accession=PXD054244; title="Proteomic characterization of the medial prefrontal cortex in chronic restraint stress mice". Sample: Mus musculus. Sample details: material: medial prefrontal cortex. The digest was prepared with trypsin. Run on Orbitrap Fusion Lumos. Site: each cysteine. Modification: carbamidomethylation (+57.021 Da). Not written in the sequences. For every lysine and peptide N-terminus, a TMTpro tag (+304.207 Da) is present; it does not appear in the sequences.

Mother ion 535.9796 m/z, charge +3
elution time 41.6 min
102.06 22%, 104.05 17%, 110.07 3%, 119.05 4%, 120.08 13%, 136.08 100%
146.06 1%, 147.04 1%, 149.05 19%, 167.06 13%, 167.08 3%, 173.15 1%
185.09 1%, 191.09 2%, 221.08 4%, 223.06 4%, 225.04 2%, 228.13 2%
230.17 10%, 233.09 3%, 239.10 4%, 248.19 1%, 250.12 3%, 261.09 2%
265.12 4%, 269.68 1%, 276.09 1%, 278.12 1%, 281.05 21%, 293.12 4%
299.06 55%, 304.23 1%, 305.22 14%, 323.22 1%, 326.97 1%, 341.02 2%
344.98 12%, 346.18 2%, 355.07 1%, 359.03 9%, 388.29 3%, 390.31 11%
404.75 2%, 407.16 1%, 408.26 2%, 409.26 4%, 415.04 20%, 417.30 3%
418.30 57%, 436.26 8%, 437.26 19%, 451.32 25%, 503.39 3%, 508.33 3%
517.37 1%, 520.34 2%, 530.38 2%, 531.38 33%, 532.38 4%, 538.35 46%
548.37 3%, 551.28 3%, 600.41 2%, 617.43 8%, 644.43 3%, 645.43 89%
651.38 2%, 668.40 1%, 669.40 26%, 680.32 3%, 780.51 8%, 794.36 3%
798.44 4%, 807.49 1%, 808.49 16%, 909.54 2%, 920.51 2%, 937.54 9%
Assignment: LINYEMSK
Est. probability: 0.99
Also possible: none
Elemental formula: C60[13C]14H122N12[15N]4O20S | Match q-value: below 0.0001 | Protein: Mitochondrial pyruvate carrier 1 (Mpc1, P63030) | Order not fixed by the main ion series: none
Matched peaks: 102.06 = immonium E, 104.05 = immonium M, 136.08 = immonium Y, 228.13 = int(IN), 250.12 = int(NY-CO), 265.12 = int(YE-CO), 269.68 = y2++, 278.12 = int(NY), 293.12 = int(YE), 305.22 = tag ion, 390.31 = a1, 407.16 = int(NYE), 418.30 = b1, 451.32 = y1, 503.39 = a2, 520.34 = y2-H2O, 531.38 = b2, 538.35 = y2, 617.43 = a3, 645.43 = b3, 651.38 = y3-H2O, 669.40 = y3, 798.44 = y4, 808.49 = b4, 909.54 = a5, 920.51 = b5-NH3, 937.54 = b5